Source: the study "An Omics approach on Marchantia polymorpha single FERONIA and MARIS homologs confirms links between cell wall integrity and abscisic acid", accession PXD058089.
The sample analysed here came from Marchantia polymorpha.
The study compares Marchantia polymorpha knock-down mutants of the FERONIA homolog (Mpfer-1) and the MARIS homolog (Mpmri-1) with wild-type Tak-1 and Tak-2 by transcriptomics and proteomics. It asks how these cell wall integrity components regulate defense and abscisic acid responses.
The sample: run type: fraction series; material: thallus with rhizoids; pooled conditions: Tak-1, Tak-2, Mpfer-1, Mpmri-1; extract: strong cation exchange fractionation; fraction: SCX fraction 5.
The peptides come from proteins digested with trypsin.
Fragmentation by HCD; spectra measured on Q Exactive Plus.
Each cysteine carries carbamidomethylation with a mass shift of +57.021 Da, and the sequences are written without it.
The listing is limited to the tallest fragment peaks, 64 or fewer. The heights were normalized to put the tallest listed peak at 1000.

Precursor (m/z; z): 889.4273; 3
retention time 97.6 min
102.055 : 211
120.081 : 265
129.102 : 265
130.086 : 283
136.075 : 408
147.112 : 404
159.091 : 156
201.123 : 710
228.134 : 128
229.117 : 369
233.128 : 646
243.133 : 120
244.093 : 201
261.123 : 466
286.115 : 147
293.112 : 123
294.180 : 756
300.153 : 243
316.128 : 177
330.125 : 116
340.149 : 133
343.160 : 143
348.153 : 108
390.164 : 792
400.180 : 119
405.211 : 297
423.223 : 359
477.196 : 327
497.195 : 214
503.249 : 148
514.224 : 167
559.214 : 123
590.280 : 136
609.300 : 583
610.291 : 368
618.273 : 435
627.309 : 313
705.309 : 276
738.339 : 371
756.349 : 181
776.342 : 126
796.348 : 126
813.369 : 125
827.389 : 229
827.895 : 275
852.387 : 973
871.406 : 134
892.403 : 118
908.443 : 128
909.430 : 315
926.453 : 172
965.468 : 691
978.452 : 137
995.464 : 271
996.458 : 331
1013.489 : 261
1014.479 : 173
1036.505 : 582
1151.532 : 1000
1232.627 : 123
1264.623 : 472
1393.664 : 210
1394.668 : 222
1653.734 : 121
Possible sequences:
* DLNGNLEGLSPYELDALNEWEFK (secure, 99%)
Mods: none
Calculated monoisotopic mass: 2665.2548 Da
Precursor mass error: +2.0 ppm
Explained intensity: 88%
Bond coverage: 20 of 22
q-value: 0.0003
Species: Marchantia polymorpha
Neutral mass: 2665.260 Da
Residues the ladder does not order: D1-L2, P11-Y12
Fragment annotation: immonium E 102.055; immonium F 120.081; y1-H2O 129.102; y1-NH3 130.086; immonium Y 136.075; y1 147.112; immonium W 159.091; a2 201.123; int(LN) 228.134; b2 229.117; int(PY-CO) 233.128; int(LE) 243.133; int(NE) 244.093; int(PY) 261.123; int(NGN) 286.115; int(YE) 293.112; y2 294.180; int(LEG) 300.153; int(EW) 316.128; b3 343.160; int(SPY) 348.153; int(PYE) 390.164; b4 400.180; y3-H2O 405.211; y3 423.223; int(SPYE) 477.196; b5-NH3 497.195; int(PYEL) 503.249; b5 514.224; int(NEWE) 559.214; y4 609.300; int(PYELD) 618.273; b6 627.309; y5 738.339; b7 756.349; b8-NH3 796.348; b8 813.369; y13²⁺ 827.389; y13²⁺+i 827.895; y6 852.387; b9-H2O 908.443; b9-NH3 909.430; b9 926.453; y7 965.468; b10-NH3 996.458; b10 1013.489; y8 1036.505; y9 1151.532; y10 1264.623; y11 1393.664; y11+i 1394.668